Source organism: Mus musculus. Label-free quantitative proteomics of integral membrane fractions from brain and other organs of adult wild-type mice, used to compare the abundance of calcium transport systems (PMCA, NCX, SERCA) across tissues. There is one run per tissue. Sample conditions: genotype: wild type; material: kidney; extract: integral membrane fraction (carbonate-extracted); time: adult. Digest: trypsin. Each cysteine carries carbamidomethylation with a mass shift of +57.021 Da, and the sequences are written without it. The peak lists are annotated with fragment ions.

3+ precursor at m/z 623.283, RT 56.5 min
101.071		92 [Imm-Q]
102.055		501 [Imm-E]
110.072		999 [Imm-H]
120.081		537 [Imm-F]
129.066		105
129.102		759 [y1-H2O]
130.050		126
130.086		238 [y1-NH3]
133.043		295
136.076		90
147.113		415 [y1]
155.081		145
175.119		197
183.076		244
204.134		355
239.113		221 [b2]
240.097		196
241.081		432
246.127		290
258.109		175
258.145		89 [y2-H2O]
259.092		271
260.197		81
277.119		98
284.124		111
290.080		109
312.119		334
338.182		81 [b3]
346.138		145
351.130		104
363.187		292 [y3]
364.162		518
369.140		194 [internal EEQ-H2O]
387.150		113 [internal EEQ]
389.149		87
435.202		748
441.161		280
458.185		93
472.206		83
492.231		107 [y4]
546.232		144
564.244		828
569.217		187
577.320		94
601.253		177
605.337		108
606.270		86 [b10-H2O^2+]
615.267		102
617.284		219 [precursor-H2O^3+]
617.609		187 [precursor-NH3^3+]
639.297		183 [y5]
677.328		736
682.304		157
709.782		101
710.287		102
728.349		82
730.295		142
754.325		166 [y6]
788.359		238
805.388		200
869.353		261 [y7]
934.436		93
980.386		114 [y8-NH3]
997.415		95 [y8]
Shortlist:
1. HTVKFEEQDDFESEK - 99%
Modified residues: none
Calculated mass: 1866.8272 Da
Matched intensity: 39%
Bonds covered: 9 of 14
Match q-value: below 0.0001
Source protein: Oxysterol-binding protein-related protein 8 (Osbpl8, B9EJ86)
Location: 671-685
Neutral mass: 1866.827 Da